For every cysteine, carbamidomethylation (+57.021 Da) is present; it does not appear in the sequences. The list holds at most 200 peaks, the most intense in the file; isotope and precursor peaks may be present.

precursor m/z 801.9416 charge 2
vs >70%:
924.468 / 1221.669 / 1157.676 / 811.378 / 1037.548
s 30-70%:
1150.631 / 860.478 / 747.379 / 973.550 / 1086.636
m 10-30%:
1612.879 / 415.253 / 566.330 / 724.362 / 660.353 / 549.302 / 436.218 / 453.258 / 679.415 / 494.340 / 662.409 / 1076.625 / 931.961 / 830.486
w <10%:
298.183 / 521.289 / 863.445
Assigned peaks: {"436.218": "b5-NH3", "549.302": "b6-NH3", "566.330": "b6", "660.353": "y6-CH4SO", "679.415": "b7", "747.379": "y7-CH4SO", "811.378": "y7", "924.468": "y8", "973.550": "y9-CH4SO", "1037.548": "y9", "1086.636": "y10-CH4SO", "1150.631": "y10", "1157.676": "y11-CH4SO", "1221.669": "y11"}
Call: ANPVALLLSSAM(+15.99)MLR (possible, 50%) / ANPVALLLSSAMM(+15.99)LR (possible, 40%)
Observed mass: 1601.869 Da

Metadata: The sample was sourced from Arabidopsis thaliana. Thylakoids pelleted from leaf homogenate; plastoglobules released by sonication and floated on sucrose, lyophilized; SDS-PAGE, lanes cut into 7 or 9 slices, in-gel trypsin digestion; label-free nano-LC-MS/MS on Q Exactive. Recorded for this sample: strain: Col-0; time: 2.5 weeks growth; medium: soil, 16 hour photoperiod. The proteins underwent trypsin digestion. MS used: Q Exactive.